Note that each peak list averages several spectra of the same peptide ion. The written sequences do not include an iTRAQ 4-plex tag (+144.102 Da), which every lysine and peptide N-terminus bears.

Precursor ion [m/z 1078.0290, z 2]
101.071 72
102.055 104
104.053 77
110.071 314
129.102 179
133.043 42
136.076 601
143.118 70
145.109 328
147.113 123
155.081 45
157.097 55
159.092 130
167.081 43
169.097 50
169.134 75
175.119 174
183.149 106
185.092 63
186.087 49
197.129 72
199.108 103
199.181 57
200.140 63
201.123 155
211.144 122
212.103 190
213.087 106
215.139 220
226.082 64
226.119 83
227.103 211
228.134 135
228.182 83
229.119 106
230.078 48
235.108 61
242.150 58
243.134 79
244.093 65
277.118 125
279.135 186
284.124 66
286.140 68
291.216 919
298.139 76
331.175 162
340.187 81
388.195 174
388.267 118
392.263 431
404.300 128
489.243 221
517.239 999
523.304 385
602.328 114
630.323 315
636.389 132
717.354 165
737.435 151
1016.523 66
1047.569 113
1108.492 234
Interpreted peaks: 291.216 y1+ | 392.263 y2+ | 523.304 y3+ | 636.389 y4+ | 737.435 y5+ | 1047.569 y7+ | 331.175 b2+ | 388.195 b3+ | 517.239 b4+ | 630.323 b5+ | 717.354 b6+ | 1108.492 b9+ | 489.243 a4+ | 602.328 a5+ | 197.129 int(TI-H2O) | 201.123 int(IS) | 215.139 int(TI) | 235.108 int(SF) | 243.134 int(EI) | 277.118 int(FE) | 102.055 imm. E | 104.053 imm. M | 136.076 imm. Y | 145.109 tag ion
Proposed sequence: GEGEISFEDFYTIMTK, almost certain
Mods: only the fixed ones; Elemental formula: C92[13C]6H147N19[15N]2O31S; Theoretical neutral mass: 2154.0435 Da

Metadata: organism=Plasmodium falciparum. These are HCD spectra.